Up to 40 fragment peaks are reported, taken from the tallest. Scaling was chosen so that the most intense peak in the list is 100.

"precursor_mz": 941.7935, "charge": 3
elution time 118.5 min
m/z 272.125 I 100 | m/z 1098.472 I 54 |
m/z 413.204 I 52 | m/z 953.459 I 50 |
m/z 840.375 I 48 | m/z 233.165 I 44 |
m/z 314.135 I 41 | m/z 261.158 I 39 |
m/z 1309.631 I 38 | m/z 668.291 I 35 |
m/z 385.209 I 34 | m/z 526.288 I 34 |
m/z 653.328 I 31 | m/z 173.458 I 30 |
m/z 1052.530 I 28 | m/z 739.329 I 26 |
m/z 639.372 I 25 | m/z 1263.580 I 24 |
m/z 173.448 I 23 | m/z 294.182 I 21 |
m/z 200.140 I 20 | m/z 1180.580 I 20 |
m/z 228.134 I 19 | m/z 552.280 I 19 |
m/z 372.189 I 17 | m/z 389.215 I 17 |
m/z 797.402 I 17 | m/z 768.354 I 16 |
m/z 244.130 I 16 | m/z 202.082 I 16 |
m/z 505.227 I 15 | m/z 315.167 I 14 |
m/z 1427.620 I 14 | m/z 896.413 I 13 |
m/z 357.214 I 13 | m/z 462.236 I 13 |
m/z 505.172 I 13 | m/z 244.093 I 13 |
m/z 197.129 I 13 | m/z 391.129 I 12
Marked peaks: 261.158 -> y2; 389.215 -> y3; 552.280 -> y4; 653.328 -> y5; 768.354 -> y6; 896.413 -> y7; 1098.472 -> y9; 272.125 -> b3; 385.209 -> b4; 797.402 -> b8; 372.189 -> y3-17; 244.130 -> a3; 357.214 -> a4; 314.135 -> internal PTD; 413.204 -> internal PTDV; 526.288 -> internal PTDVI; 639.372 -> internal PTDVIL
Best hit: AAEIPTDVILFNIDNVSDQDTYQNK (prob. 90%)
Modified residues: none
Formula: C123H191N31O45
Matched intensity: 50%
Bond coverage: 10 of 24
From protein: ATP--cob(I)alamin adenosyltransferase (HMPREF0397_1337, D5RDQ2)
Protein positions: 120-144
Protein's organism: Fusobacterium nucleatum
Measured neutral mass: 2822.359 Da

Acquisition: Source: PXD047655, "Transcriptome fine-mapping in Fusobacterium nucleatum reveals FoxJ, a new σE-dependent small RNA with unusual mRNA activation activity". The material is from Fusobacterium nucleatum subsp. nucleatum ATCC 23726. Experimental condition: strain: ATCC 23726; material: cells; genome: NZ_CP028109.1. Protein cleavage by trypsin. Spectra were acquired by HCD fragmentation; the instrument was Orbitrap Fusion.